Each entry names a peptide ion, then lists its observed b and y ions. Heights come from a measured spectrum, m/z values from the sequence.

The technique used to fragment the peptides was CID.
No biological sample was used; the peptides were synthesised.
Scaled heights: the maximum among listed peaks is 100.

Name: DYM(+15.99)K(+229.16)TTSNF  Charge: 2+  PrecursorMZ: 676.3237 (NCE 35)
593.784=100 b8++
493.247=69 b6++
985.486=65 b6+
1072.518=51 b7+
537.279=42 y7++
884.439=35 b5+
569.257=34 y5+
783.391=25 b4+
367.161=23 y3+
1073.550=23 y7+
618.810=22 y8++
468.209=20 y4+
926.514=19 y6+
280.129=15 y2+
426.133=8 b3+
442.723=5 b5++
392.199=3 b4++
463.761=3 y6++
279.098=2 b2+
1186.561=1 b8+

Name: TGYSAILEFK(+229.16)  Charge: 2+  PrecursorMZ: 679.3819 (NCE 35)
765.471=100 y4+
523.344=95 y2+
652.387=92 y3+
376.276=55 y1+
593.293=42 b6+
835.420=37 b8+
878.555=30 y5+
706.377=22 b7+
982.488=19 b9+
480.209=16 b5+
600.347=10 y8++
949.592=7 y6+
1036.624=7 y7+
628.858=4 y9++
409.172=3 b4+
475.300=3 y6++
518.816=3 y7++
322.140=2 b3+
1199.687=2 y8+
439.781=1 y5++

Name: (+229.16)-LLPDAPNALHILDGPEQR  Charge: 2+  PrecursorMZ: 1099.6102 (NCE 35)
586.294=100 y5+
1612.926=68 b13+
668.418=46 b4+
1530.802=46 y14+
1742.882=28 y16+
456.338=25 b2+
1459.765=12 y13+
343.254=11 b1+
739.455=11 b5+
1064.548=10 y9+
928.487=9 y17++
1134.672=7 b9+
814.405=6 y7+
927.489=6 y8+
1021.588=6 b8+
1271.731=6 b10+
1384.815=6 b11+
1855.966=4 y17+
701.321=3 y6+
950.551=3 b7+
1177.632=3 y10+
1497.899=3 b12+
1645.829=3 y15+
823.418=2 y15++
871.945=2 y16++
1248.670=2 y11+
1362.712=2 y12+
1896.043=2 b16+
835.477=1 b14++
884.004=1 b15++
1012.554=1 b17++

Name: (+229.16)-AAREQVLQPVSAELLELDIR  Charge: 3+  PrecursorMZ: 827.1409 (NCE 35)
1096.610=100 b18++
804.949=44 b13++
563.333=43 b8++
1125.658=30 b8+
288.203=25 y2+
861.491=25 b14++
982.554=24 b16++
1354.758=19 y12+
611.859=18 b9++
661.393=18 b10++
1158.636=18 y10+
918.033=14 b15++
704.909=11 b11++
871.525=11 y7+
997.599=11 b7+
758.441=9 y6+
499.303=8 b7++
740.428=8 b12++
1000.567=7 y8+
1071.604=7 y9+
645.357=6 y5+
1039.096=5 b17++
516.314=4 y4+
884.515=4 b6+
442.761=3 b6++
677.882=3 y12++
785.447=3 b5+
1257.705=3 y11+
1321.779=3 b10+
393.227=2 b5++
657.388=2 b4+
741.912=2 y13++
1090.108=2 y19++
1153.152=2 b19++
847.988=1 y15++
1479.848=1 b12+
1482.816=1 y13+

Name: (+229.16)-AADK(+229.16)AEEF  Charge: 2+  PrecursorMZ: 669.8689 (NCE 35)
587.329=100 b7++
522.808=89 b6++
487.271=84 b3+
852.466=80 y5+
1038.531=19 y7+
458.287=16 b5++
422.768=12 b4++
301.207=11 b1+
967.493=9 y6+
372.244=7 b2+
484.250=2 y6++
915.566=2 b5+
1044.609=2 b6+
495.209=1 y4+
844.529=1 b4+